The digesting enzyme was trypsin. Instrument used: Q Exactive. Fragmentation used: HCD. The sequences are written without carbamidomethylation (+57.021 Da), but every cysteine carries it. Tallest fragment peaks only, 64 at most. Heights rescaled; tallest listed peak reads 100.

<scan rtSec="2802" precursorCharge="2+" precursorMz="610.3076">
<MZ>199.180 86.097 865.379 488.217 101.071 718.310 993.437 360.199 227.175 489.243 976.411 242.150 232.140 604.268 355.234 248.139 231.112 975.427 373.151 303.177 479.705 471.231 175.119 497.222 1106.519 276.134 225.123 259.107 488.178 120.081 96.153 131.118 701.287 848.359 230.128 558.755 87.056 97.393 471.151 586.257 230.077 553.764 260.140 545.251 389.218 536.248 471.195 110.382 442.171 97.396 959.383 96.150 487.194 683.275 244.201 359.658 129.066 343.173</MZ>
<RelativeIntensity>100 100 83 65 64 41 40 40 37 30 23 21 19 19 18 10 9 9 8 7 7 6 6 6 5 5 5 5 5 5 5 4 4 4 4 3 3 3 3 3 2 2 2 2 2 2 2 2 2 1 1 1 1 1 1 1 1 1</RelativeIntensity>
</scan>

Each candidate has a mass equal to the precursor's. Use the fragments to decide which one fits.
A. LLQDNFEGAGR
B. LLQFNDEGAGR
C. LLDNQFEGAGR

It is B, LLQFNDEGAGR.

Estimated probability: 99%
Fragment annotation: {"imm(L/I)": 86.10, "imm(N)": 87.06, "imm(Q)": 101.07, "imm(F)": 120.08, "GA internal": 129.07, "y(1)+": 175.12, "a(2)+": 199.18, "b(2)+": 227.18, "ND internal": 230.08, "y(2)+": 232.14, "LQ internal": 242.15, "QF-CO internal": 248.14, "QF internal": 276.13, "y(3)+": 303.18, "y(4)-NH3+": 343.17, "b(3)+": 355.23, "y(7)++": 359.66, "y(4)+": 360.20, "LQF internal": 389.22, "y(5)-H2O+": 471.23, "y(9)-H2O++": 488.22, "y(5)+": 489.24, "y(9)++": 497.22, "y(10)-NH3++": 545.25, "y(10)++": 553.76, "y(6)-H2O+": 586.26, "y(6)+": 604.27, "y(7)-NH3+": 701.29, "y(7)+": 718.31, "y(8)-NH3+": 848.36, "y(8)+": 865.38, "y(9)-H2O+": 975.43, "y(9)-NH3+": 976.41, "y(9)+": 993.44, "y(10)+": 1106.52}